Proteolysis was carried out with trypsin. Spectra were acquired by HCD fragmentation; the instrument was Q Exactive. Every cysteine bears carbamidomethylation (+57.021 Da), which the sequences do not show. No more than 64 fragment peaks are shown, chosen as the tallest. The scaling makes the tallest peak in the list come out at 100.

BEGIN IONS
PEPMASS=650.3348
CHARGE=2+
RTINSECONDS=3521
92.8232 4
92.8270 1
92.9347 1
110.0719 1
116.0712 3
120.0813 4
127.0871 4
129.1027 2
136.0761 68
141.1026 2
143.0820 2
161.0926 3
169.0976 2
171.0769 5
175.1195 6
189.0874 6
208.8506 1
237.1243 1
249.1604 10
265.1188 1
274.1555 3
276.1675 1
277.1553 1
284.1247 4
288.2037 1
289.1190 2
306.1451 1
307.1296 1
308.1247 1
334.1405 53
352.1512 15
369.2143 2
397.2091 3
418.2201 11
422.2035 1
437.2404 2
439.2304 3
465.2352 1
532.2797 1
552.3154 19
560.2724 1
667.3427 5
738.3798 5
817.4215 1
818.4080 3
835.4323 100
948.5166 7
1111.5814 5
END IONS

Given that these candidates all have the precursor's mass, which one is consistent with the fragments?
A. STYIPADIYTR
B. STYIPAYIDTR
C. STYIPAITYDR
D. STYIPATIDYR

A
Number of matched b and y ions: 13 for A, 11 for B, 10 for C and 10 for D.

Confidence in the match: secure
Peak identities: Imm-Y (136.08), int. PA-CO (141.10), a2 (161.09), int. PA (169.10), b2-H2O (171.08), y1 (175.12), b2 (189.09), int. TY-CO (237.12), int. YI-CO (249.16), int. TY (265.12), y2 (276.17), int. YI (277.16), int. PAD (284.12), b3-H2O (334.14), b3 (352.15), int. IPAD (397.21), y7++ (418.22), y3-NH3 (422.20), a4 (437.24), y3 (439.23), b4 (465.24), y4 (552.32), int. PADIY (560.27), y5 (667.34), y6 (738.38), y7-H2O (817.42), y7-NH3 (818.41), y7 (835.43), y8 (948.52), y9 (1111.58)